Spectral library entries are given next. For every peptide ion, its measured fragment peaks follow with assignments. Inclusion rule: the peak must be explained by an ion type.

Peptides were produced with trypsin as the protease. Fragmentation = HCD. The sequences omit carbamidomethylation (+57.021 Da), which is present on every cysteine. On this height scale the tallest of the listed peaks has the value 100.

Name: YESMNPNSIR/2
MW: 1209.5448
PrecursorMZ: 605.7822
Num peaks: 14
136.076 100 imm. Y
175.120 13 y1
201.125 6 internal SI
202.085 5 internal NS
265.119 42 a2
293.112 24 b2
362.136 8 b3-H2O
380.145 11 b3
586.336 42 y5
683.347 4 y6-NH3
700.375 22 y6
831.419 13 y7
918.450 61 y8
1047.485 9 y9
Confidence in the match: 99%

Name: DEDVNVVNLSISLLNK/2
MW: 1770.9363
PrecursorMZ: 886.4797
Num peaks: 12
245.078 40 b2
261.155 28 y2
360.105 100 b3
573.221 25 b5
574.357 31 y5
672.290 22 b6
774.479 26 y7
1001.601 50 y9
1085.506 23 b10
1100.675 77 y10
1199.741 22 y11
1313.771 48 y12
Confidence in the match: 99%